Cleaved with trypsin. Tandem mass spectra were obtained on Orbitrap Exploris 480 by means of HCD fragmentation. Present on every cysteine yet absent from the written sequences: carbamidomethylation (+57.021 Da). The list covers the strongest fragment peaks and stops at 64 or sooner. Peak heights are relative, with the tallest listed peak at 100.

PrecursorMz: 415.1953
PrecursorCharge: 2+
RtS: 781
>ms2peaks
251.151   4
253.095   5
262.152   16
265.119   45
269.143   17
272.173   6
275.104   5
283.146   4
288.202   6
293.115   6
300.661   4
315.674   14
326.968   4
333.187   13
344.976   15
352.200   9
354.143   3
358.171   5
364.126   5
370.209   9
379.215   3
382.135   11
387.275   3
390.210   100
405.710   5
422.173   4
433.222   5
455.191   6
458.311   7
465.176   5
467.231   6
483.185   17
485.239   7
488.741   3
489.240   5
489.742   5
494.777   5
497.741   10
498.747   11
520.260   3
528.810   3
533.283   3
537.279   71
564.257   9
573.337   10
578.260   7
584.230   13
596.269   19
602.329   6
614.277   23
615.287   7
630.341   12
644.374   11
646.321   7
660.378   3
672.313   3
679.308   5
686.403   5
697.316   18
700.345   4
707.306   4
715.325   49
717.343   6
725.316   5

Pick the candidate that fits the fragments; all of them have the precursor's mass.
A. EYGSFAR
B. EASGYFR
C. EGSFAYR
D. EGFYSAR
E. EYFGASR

E, that is, EYFGASR. The number of matched b and y ions is 5 for A, 1 for B, 1 for C, 3 for D and 7 for E.

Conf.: 0.99
Matched peaks: 390.210 (y(4)) | 537.279 (y(5)) | 265.119 (a(2)) | 269.143 (y(5)^2+) | 262.152 (y(2)) | 333.187 (y(3)) | 293.115 (b(2)) | 275.104 (b(2)-H2O) | 700.345 (y(6)) | 422.173 (b(3)-H2O)